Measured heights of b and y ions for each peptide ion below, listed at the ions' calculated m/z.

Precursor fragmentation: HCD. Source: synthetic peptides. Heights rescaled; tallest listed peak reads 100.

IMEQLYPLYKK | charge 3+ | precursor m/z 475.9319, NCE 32
1181.656:2.0% [y9]
1052.614:4.0% [y8]
924.555:13.0% [y7]
811.471:21.0% [y6]
656.852:5.0% [y10++]
648.408:100.0% [y5]
615.317:12.0% [b5]
591.332:3.0% [y9++]
551.355:13.0% [y4]
526.811:2.0% [y8++]
502.233:32.0% [b4]
438.271:28.0% [y3]
406.239:3.0% [y6++]
324.708:21.0% [y5++]
275.208:19.0% [y2]
245.132:16.0% [b2]
147.113:8.0% [y1]

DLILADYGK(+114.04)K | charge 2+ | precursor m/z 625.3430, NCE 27
1103.573:3.0% [b9]
1021.568:23.0% [y8]
908.484:100.0% [y7]
795.400:100.0% [y6]
724.362:36.0% [y5]
641.350:3.0% [b6]
609.336:21.0% [y4]
526.324:7.0% [b5]
511.287:20.0% [y8++]
455.286:11.0% [b4]
454.745:4.0% [y7++]
446.272:10.0% [y3]
389.251:4.0% [y2]
342.202:47.0% [b3]
229.118:43.0% [b2]
147.113:9.0% [y1]

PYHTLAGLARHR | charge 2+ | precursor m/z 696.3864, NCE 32
1217.654:33.3% [b11]
1080.595:11.1% [b10]
994.590:22.2% [y9]
893.543:11.1% [y8]
780.459:22.2% [y7]
709.422:22.2% [y6]
647.860:22.2% [y11++]
566.328:55.6% [y10++]
499.230:11.1% [b4]
398.182:22.2% [b3]
312.178:22.2% [y2]
175.119:100.0% [y1]

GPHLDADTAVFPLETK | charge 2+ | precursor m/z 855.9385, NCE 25
1556.796:2.0% [y14]
1463.717:5.0% [b14]
1419.737:12.0% [y13]
1334.674:2.0% [b13]
1306.652:29.0% [y12]
1191.626:12.0% [y11]
1124.537:32.0% [b11]
1120.589:10.0% [y10]
1005.562:11.0% [y9]
977.469:27.0% [b10]
904.514:6.0% [y8]
878.400:9.0% [b9]
833.477:9.0% [y7]
827.428:5.0% [y15++]
807.363:6.0% [b8]
782.886:2.0% [b15++]
778.901:100.0% [y14++]
734.408:27.0% [y6]
732.362:2.0% [b14++]
706.315:10.0% [b7]
611.299:1.0% [b12++]
591.289:10.0% [b6]
587.340:47.0% [y5]
520.251:14.0% [b5]
490.287:2.0% [y4]
405.224:22.0% [b4]
292.140:21.0% [b3]
248.160:12.0% [y2]
147.113:3.0% [y1]

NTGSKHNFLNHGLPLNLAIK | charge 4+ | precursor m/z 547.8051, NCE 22
938.603:3.4% [y9]
881.582:1.7% [y8]
872.948:5.2% [b16++]
850.983:1.7% [y15++]
782.454:5.2% [y14++]
768.498:82.8% [y7]
725.432:5.2% [y13++]
710.858:46.6% [b13++]
692.057:32.8% [y19+++]
658.374:100.0% [y18+++]
654.316:20.7% [b12++]
651.898:5.2% [y12++]
639.367:5.2% [y17+++]
625.805:3.4% [b11++]
619.995:3.4% [b17+++]
582.301:5.2% [b16+++]
558.361:6.9% [y5]
474.241:89.6% [b13+++]
443.712:3.4% [b8++]
436.546:34.5% [b12+++]
417.539:3.4% [b11+++]
384.753:68.9% [y7++]
370.178:3.4% [b7++]
331.234:1.7% [y3]
216.098:15.5% [b2]
147.113:3.4% [y1]